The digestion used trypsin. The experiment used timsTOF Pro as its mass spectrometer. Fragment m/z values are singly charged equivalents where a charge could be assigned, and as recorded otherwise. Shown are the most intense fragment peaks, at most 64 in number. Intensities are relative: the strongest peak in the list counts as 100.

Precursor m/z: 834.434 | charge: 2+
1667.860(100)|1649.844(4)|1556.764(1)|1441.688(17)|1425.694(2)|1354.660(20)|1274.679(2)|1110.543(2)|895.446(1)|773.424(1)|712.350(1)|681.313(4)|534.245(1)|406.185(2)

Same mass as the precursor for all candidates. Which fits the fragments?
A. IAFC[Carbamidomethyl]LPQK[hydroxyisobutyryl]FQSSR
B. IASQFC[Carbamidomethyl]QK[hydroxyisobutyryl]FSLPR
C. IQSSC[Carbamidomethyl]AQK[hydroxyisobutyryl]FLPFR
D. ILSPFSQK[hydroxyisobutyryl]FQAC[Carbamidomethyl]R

D fits best. The counts of b and y ions that match are 0 for A, 0 for B, 0 for C and 8 for D.

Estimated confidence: 90%
Peak identities: 406.185 (y3), 534.245 (y4), 681.313 (y5), 895.446 (y6), 1110.543 (y8), 1354.660 (y10), 1441.688 (y11), 773.424 (b7), 712.350 (y11-H2O^2), 1667.860 (precursor)